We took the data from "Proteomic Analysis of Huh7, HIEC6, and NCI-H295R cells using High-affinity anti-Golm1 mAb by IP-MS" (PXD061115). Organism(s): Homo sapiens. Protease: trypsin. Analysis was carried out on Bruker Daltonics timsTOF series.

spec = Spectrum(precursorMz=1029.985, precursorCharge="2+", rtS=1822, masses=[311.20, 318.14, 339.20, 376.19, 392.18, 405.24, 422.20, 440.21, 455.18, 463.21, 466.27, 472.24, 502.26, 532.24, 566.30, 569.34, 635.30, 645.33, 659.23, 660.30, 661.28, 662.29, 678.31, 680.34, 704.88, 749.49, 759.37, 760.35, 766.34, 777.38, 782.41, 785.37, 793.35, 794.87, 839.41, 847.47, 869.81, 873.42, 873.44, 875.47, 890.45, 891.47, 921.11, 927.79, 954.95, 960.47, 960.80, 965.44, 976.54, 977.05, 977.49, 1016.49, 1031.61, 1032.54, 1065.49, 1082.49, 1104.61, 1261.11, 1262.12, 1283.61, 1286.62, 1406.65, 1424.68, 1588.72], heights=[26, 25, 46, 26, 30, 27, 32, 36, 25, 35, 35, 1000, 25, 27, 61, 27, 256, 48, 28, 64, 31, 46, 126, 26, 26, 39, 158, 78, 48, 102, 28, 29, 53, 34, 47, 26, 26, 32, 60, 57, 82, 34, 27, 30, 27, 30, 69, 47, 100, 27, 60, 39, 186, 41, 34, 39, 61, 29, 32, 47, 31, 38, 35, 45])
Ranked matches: {"DLYANTVLSGGTTMYPGIAD": "fairly confident"}
Elemental formula: C90H139N21O32S | Cleavages seen: 9 of 19 | Precursor neutral mass: 2057.955 Da | Specificity: one end was not made by the enzyme | Stretches of unproven order: D1-Y3, N5-T6, G10-T13, P16-D20
Identified fragments:
int YPG	318.14
int PGIA	339.20
b3	392.18
b4	463.21
y5	472.24
y6	635.30
b6-H2O	660.30
b6-NH3	661.28
b6	678.31
b7-H2O	759.37
b7-NH3	760.35
y7	766.34
b7	777.38
b8-NH3	873.44
b8	890.45
b9-NH3	960.47
b9	977.49
b10-H2O	1016.49
y11	1082.49
b14-H2O	1406.65
b14	1424.68